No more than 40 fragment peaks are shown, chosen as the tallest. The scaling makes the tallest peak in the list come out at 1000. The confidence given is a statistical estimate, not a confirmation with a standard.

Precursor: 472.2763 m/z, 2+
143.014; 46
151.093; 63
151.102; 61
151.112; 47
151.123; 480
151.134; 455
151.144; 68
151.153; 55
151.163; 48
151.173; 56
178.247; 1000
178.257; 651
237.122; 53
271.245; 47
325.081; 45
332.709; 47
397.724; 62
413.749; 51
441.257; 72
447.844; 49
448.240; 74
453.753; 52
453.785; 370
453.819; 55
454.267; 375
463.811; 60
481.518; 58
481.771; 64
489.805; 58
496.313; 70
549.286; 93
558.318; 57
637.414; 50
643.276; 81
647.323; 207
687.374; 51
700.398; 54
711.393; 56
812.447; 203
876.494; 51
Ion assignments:
448.24 y4
549.29 y5
496.31 b5
711.39 b7
812.45 b8
Sequence: APILTNTTL
Confidence: 90%
Mods: none
Precursor mass error: -0.6 ppm
Backbone bonds with an ion: 4 of 8
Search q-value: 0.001
From protein: Syndetin (VPS50, Q96JG6)
Protein positions: 604-612
Protein's organism: Homo sapiens
Observed mass: 942.538 Da
Stretches of unproven order: A1-L4, N6-T7

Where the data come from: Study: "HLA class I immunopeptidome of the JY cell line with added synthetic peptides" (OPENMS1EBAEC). Sampled organism(s): Homo sapiens. Recorded for this sample: strain: JY cell line. No protease was used to prepare these peptides. Fragmentation = CID.